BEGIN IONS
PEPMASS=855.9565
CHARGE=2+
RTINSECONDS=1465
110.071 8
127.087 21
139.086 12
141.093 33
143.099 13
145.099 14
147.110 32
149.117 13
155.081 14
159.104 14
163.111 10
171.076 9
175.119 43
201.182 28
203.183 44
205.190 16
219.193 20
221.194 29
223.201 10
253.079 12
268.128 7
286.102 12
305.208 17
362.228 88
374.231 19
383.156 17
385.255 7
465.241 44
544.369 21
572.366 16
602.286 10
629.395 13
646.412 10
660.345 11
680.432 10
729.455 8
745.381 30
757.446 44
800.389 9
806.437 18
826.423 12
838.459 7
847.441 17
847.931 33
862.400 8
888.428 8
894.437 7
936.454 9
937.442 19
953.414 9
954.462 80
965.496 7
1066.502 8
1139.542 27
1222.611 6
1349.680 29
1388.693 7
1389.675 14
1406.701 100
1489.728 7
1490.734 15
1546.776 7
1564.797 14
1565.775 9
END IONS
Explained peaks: y1 +R 175.119, y6 602.286, y8 +PT 800.389, y10 +PG 954.462, y12 +GQ 1139.542, y14 +PI 1349.680, b1 +[+304.2054]-G 362.228, b3 +PI 572.366, b4 +G 629.395, b5 +Q 757.446, y10-H2O 936.454, y10-NH3 937.442, a3 544.369, a5 729.455, prec-NH3^2 847.441
Proposed sequence: [+304.2054]-GPIGQPGPTGPSGER [99%]
Theoretical neutral mass: 1709.9004 Da
Precursor mass error: -1.1 ppm
Bond coverage: 7 of 14
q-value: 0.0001
Residues the ladder does not order: P2-I3, P6-G7, P8-T9, G10-E14

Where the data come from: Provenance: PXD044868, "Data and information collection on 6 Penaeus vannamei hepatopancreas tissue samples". In terms of species, the sample is from Penaeus vannamei. Sample conditions: material: hepatopancreas; treatment: white spot syndrome virus infection; time: 12 h post infection. Digested with trypsin. MS instrument: Q Exactive HF.